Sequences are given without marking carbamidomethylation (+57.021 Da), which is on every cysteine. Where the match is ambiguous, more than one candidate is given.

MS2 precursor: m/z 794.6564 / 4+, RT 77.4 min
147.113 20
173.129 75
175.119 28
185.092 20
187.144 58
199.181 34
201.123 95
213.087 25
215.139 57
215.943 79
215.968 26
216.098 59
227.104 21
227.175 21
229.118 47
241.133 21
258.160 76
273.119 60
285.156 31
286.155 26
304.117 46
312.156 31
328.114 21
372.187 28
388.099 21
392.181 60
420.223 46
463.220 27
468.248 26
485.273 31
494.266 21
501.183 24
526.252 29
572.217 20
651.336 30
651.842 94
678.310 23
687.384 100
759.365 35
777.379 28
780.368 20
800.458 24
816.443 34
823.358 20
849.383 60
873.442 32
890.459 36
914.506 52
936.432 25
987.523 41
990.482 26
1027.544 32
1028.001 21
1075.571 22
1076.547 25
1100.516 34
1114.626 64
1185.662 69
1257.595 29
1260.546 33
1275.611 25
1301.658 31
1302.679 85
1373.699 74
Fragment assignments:
175.119	y1 +R
890.459	y8
987.523	y9 +P
494.266	y9^2
1076.547	y20^2
201.123	b2 +SL
372.187	b4 +GN
485.273	b5 +I
873.442	y8-17
468.248	b5-17
173.129	a2
Possible peptides:
#1 SLGNIIDPDVVINGGQDHSKEPPYGADVLR - about even, 60%
#2 anything else - about even, 40%
Neutral mass: 3174.596 Da

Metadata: The sample derives from Bos taurus. Protease: trypsin. Peptides were fragmented with HCD and the spectra were recorded on Q Exactive HF.